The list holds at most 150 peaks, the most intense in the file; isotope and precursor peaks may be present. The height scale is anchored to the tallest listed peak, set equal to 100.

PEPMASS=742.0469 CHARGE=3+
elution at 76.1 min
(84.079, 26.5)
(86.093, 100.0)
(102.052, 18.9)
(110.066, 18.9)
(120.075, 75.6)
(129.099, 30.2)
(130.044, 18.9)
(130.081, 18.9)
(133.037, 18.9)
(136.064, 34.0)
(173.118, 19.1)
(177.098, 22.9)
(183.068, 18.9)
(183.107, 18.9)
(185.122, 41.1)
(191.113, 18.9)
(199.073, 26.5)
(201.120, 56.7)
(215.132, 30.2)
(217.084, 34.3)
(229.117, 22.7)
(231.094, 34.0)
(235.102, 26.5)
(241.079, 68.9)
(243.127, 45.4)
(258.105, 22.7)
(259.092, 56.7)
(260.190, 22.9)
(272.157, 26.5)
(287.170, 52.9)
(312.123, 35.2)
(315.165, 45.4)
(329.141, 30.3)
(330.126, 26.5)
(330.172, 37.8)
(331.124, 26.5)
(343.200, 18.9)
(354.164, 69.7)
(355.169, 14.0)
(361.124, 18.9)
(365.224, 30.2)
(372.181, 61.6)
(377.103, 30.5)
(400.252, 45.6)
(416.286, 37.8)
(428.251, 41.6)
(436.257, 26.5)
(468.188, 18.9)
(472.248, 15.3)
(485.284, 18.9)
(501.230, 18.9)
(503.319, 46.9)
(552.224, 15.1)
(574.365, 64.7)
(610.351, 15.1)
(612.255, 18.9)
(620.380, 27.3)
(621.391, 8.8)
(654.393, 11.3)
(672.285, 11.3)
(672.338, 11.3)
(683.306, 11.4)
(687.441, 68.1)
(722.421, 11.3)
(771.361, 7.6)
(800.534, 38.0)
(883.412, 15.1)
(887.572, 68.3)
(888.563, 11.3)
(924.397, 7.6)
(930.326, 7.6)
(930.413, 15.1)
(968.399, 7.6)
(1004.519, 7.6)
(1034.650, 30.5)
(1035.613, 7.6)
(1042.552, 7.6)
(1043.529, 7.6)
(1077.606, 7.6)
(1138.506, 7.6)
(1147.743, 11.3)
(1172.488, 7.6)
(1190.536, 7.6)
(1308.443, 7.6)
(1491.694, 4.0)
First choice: EELEEAC[+57.0215]SELFSLIASGVIK
Certainty: very high
Other contenders: nothing close
PTMs: carbamidomethylation on C7
Chemical formula: C97H158N22O35S
Theoretical neutral mass: 2223.0981 Da
Precursor error: +9.3 ppm
Share of listed intensity explained: 41%
Backbone bonds with an ion: 12 of 19
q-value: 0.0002
Neutral mass: 2223.119 Da
Peak assignments: y2 (260.190) | y4 (416.286) | y5 (503.319) | y6 (574.365) | y7 (687.441) | y8 (800.534) | y9 (887.572) | y10 (1034.650) | y11 (1147.743) | b2 (259.092) | b3 (372.181) | b4 (501.230) | b10 (1190.536) | y1-NH3 (130.081) | b2-H2O (241.079) | b3-H2O (354.164) | b5-H2O (612.255) | b6-H2O (683.306) | b8-H2O (930.326) | b10-H2O (1172.488) | a1 (102.052) | a2 (231.094) | ASGV internal (315.165) | SEL internal (330.172) | EAC[+57.0215] internal (361.124) | K-NH3 immonium (84.079) | b3-H2O isotope (355.169) | y9 isotope (888.563)

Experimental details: The digest was prepared with trypsin.